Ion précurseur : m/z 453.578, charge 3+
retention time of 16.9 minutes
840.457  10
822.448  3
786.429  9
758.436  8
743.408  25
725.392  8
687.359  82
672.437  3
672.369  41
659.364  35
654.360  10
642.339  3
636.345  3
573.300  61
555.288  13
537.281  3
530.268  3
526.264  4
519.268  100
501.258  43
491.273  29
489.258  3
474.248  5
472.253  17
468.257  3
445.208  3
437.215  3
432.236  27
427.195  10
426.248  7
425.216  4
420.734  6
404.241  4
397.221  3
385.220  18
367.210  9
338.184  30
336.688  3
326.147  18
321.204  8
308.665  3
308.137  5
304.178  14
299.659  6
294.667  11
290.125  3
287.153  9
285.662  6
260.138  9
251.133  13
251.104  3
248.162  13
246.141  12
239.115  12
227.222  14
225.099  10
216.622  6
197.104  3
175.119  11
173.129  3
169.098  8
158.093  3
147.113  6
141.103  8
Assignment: RFQSPAVTSHTK - 99%
Calculated monoisotopic mass: 1357.7102 Da; Explained intensity: 83%; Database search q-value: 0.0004; Species: Danio rerio; Order taken from the database: R1-F2
Peak annotations: b4 = 519.268, b6 = 687.359, y5 = 573.300, b4-H2O = 501.258, y6 = 672.369, a6 = 659.364, a4 = 491.273, b3 = 432.236, y7 = 743.408, y3 = 385.220, TSH internal = 326.147, y4 = 472.253, b2 = 304.178, b4-H2O^2 = 251.133, y5-H2O = 555.288, y2 = 248.162, HT internal = 239.115, TSHT internal = 427.195, SH internal = 225.099, y6-H2O = 654.360, y8 = 840.457, y3-H2O = 367.210, b4^2 = 260.138, b7 = 786.429, y5^2 = 287.153, PA-CO internal = 141.103, a7 = 758.436, y7-H2O = 725.392, PA internal = 169.098, b3^2 = 216.622, y8^2 = 420.734, y1 = 147.113, b5-H2O^2 = 299.659, TSH-H2O internal = 308.137, a3 = 404.241, VTSH internal = 425.216, SH-CO internal = 197.104, y8-H2O = 822.448, y6^2 = 336.688, b5^2 = 308.665

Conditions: Sample from Danio rerio. Proteins were proteolysed with trypsin. Fragmentation technique: HCD.